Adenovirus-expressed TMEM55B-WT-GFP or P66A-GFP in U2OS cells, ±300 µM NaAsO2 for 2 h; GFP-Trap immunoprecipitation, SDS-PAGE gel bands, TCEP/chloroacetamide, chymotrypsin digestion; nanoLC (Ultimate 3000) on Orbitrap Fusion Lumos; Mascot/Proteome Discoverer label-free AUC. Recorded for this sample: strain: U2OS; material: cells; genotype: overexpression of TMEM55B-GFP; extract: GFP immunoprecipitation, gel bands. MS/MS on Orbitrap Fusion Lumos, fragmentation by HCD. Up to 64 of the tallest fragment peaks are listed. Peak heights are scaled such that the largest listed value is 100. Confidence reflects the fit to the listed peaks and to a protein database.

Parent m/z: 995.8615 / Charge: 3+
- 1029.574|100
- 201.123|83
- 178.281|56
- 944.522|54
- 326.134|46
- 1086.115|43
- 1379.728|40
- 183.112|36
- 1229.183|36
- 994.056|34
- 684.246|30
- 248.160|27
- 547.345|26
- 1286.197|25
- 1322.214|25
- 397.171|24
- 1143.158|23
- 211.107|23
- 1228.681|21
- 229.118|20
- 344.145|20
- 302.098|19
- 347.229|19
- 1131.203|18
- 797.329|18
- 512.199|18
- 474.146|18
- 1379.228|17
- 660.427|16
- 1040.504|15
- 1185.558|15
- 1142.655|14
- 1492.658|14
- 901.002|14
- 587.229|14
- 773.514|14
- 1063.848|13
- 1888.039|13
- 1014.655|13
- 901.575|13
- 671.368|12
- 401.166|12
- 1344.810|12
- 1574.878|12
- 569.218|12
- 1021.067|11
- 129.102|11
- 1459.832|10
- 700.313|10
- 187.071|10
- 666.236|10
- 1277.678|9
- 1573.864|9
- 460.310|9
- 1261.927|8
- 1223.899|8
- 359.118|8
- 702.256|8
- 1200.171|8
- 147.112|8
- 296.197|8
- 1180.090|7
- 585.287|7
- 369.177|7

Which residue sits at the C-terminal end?
Lysine, K.

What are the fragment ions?
y1 +K	147.112
y2 +T	248.160
y3 +V	347.229
y4 +L	460.310
y5 +S	547.345
y6 +L	660.427
y7 +L	773.514
y8 +Q	901.575
y9 +L	1014.655
y12 +SDK	1344.810
y13 +D	1459.832
y14 +N	1573.864
y16²⁺ +NL	901.002
y17 +S	1888.039
y17²⁺	944.522
y18²⁺ +V	994.056
y19²⁺ +A	1029.574
y20²⁺ +I	1086.115
y21²⁺ +L	1142.655
y22²⁺ +D	1200.171
y23²⁺ +G	1228.681
y24²⁺ +D	1286.197
y26²⁺ +DA	1379.228
b2 +EV	229.118
b3 +D	344.145
b6 +ADG	587.229
b7 +D	702.256
b12	1185.558
y1-H2O	129.102
y19-NH3²⁺	1021.067
y24-NH3²⁺	1277.678
b2-H2O	211.107
b3-H2O	326.134
b4-H2O	397.171
b5-H2O	512.199
b6-H2O	569.218
b7-H2O	684.246
b8-H2O	797.329
a2	201.123
int DA	187.071
int DAD	302.098
int DADG	359.118
int VDAD	401.166
y21²⁺ iso1	1143.158
y23²⁺ iso1	1229.183
y26²⁺ iso1	1379.728
y14 iso1	1574.878

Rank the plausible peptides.
EVDADGDLIAVSNLNDSDKLQLLSLVTK, probability 99%

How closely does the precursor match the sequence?
Calc. m/z 995.8591, error +2.4 ppm.

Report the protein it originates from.
Gasdermin-E (GSDME, O60443), residues 12 to 39.

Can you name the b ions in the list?
b2, b3, b6, b7 and b12.

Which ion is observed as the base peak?
m/z 1029.574 corresponds to y19²⁺, i.e. the last 19 residues (AVSNLNDSDKLQLLSLVTK), charge 2+.